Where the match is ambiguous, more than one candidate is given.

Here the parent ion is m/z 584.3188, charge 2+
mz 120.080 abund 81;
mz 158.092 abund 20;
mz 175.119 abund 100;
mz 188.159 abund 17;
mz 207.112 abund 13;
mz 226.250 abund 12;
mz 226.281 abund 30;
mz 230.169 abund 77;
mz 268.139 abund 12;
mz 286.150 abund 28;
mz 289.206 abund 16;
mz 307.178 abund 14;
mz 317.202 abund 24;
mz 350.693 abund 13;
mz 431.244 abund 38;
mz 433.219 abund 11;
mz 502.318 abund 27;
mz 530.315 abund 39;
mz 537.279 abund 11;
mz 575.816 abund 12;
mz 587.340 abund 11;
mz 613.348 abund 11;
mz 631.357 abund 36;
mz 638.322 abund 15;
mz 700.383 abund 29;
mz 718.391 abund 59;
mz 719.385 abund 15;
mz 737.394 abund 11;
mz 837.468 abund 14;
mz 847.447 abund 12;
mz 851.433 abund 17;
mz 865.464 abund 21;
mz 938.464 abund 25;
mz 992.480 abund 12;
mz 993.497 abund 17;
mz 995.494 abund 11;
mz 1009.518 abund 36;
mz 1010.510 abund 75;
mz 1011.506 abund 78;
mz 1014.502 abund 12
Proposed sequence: (+229.16)-SNVTSFQR
Reliability: very strong
Not ruled out: none close
Mods: a TMT 6/10/11-plex tag on the N-terminus; Calculated mass: 1166.6247 Da; Error: -1.4 ppm; Observed mass: 1166.623 Da; Order not fixed by the main ion series: none
Explained peaks:
Imm-F: 120.080
y1-NH3: 158.092
y1: 175.119
tag ion: 230.169
y2-NH3: 286.150
a1: 289.206
b1: 317.202
b2: 431.244
y3-NH3: 433.219
a3: 502.318
b3: 530.315
y4: 537.279
b4-H2O: 613.348
b4: 631.357
y5: 638.322
b5-H2O: 700.383
b5: 718.391
y6-H2O: 719.385
y6: 737.394
a6: 837.468
b6-H2O: 847.447
y7: 851.433
b6: 865.464

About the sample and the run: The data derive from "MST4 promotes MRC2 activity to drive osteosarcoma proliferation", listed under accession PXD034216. The sample derives from Homo sapiens. Sample conditions: strain: SaOS-2; material: osteosarcoma cells; tmt mix: MST4 overexpression and empty vector control, three replicates each. Protease for the digest: trypsin. Spectra were acquired by HCD fragmentation; the instrument was Orbitrap Fusion.